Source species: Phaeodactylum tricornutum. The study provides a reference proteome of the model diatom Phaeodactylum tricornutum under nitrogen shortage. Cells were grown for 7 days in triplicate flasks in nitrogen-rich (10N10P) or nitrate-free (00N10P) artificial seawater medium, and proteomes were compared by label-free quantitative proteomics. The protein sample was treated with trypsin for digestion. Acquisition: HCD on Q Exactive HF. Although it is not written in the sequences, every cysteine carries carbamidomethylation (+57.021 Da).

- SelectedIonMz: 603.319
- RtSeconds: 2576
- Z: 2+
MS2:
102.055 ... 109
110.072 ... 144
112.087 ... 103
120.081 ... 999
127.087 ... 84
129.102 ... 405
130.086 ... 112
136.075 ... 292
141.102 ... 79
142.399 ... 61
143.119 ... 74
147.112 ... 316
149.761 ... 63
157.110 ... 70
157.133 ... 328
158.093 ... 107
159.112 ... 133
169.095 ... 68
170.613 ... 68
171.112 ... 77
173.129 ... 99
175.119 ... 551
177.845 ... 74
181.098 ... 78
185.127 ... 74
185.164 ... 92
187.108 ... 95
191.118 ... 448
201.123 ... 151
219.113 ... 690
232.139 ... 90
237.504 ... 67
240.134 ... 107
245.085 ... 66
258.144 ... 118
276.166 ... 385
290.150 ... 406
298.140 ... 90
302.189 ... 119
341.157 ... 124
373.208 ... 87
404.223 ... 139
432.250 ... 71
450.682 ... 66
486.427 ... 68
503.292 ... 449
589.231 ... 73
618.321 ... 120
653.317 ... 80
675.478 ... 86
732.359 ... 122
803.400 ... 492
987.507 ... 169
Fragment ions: y1 +R (175.119); y2 +G (232.139); y4 +AT (404.223); y5 +V (503.292); y6 +D (618.321); y7 +N (732.359); y8 +A (803.400); y10 +AI (987.507); b2 +AF (219.113); b3 +A (290.150); y1-18 (157.110); y1-17 (158.093); a2 (191.118); VA-28 internal (143.119); AI-28 internal (157.133); VA internal (171.112); AI internal (185.127); immonium R-17 (112.087); immonium F (120.081)
First choice: AFAIANDVATGR [confident, 99%]
Modifications: none
Elemental formula: C52H84N16O17
Monoisotopic mass: 1204.6200 Da
Matched intensity: 57%
Cleavages seen: 9 of 11
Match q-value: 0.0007
Taxon: Phaeodactylum tricornutum
Observed mass: 1204.623 Da
Order not shown by the fragments: A1-F2, A9-T10